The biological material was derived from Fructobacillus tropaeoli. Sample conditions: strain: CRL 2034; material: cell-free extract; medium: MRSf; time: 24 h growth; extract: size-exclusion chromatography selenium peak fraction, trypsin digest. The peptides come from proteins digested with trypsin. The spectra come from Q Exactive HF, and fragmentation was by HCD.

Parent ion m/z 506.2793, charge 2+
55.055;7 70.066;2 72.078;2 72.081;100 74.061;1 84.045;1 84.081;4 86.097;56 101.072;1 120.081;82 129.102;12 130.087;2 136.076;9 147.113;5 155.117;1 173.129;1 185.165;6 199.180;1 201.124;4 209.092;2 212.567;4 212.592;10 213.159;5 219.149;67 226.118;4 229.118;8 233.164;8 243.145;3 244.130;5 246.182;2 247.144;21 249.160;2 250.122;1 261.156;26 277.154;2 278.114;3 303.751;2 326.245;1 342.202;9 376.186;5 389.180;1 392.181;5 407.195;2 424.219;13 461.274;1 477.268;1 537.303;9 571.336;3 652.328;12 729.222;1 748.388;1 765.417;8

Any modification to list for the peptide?
No modifications to list.

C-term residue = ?
Lysine, K.

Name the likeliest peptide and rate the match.
  VFIDLYNK	99%

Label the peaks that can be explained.
mz,ion
147.113,y1 +K
261.156,y2 +N
424.219,y3 +Y
537.303,y4 +L
652.328,y5 +D
765.417,y6 +I
247.144,b2 +VF
129.102,y1-H2O
130.087,y1-NH3
243.145,y2-H2O
244.130,y2-NH3
407.195,y3-NH3
748.388,y6-NH3
219.149,a2
201.124,int. ID-CO
229.118,int. ID
249.160,int. LY-CO
277.154,int. LY
278.114,int. YN
342.202,int. IDL
376.186,int. FID
392.181,int. DLY
72.081,V immonium
84.081,K-NH3 immonium
86.097,L/I immonium
120.081,F immonium
136.076,Y immonium

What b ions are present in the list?
b2.

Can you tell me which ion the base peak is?
The peak at m/z 72.081 belongs to V immonium, i.e. the immonium ion of valine.